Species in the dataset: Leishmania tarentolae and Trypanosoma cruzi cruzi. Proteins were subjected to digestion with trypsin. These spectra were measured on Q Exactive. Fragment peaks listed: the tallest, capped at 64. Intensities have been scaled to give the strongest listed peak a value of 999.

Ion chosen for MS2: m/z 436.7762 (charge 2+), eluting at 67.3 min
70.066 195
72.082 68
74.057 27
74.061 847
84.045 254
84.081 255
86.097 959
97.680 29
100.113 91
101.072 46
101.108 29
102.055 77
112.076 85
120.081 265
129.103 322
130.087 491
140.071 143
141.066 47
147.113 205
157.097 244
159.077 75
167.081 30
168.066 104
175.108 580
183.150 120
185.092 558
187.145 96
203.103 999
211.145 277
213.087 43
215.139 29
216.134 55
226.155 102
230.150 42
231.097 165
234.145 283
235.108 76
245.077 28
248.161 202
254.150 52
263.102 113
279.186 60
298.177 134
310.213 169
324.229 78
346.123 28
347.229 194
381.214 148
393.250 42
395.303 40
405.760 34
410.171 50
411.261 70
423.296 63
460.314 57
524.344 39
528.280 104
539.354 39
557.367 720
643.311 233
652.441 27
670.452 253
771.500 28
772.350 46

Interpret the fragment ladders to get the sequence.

Taking the precursor at m/z 436.7762 with its charge of 2+, we get a neutral mass of 871.538 Da.

y ions read from the C-terminal end; the starting point is water plus a proton (19.018):
y1 147.113: +128.095 = K
y2 248.161: +101.048 = T
y3 347.229: +99.068 = V
y4 460.314: +113.085 = L/I
y5 557.367: +97.053 = P
y6 670.452: +113.085 = L/I
y7 771.500: +101.048 = T
Mass difference, last y ion to MH+: 101.05 = T

Answer: the peptide is TTLPLVTK, with calculated mass 871.538 Da. The masses do not tell L from I, so that choice is not read from the ladders.

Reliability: 0.99
Fragment matches:
m/z 70.066: P immonium
m/z 72.082: V immonium
m/z 74.061: a1
m/z 84.081: K-NH3 immonium
m/z 86.097: L/I immonium
m/z 101.108: K immonium
m/z 129.103: y1-H2O
m/z 130.087: y1-NH3
m/z 147.113: y1
m/z 175.108: a2
m/z 183.150: int. LP-CO
m/z 185.092: b2-H2O
m/z 187.145: int. TL-CO
m/z 203.103: b2
m/z 211.145: int. LP
m/z 215.139: int. TL
m/z 230.150: y2-H2O
m/z 248.161: y2
m/z 279.186: y5++
m/z 298.177: b3-H2O
m/z 310.213: int. PLV
m/z 324.229: int. LPL
m/z 347.229: y3
m/z 411.261: int. PLVT
m/z 423.296: int. LPLV
m/z 460.314: y4
m/z 539.354: y5-H2O
m/z 557.367: y5
m/z 652.441: y6-H2O
m/z 670.452: y6
m/z 771.500: y7
Apparently also in the isolation window: TEDFFSK, 2+, precursor 437.20. Ions: b2 231.097, y2 234.145, b3 346.123, y3 381.214, y4 528.280, y5 643.311, y6 772.350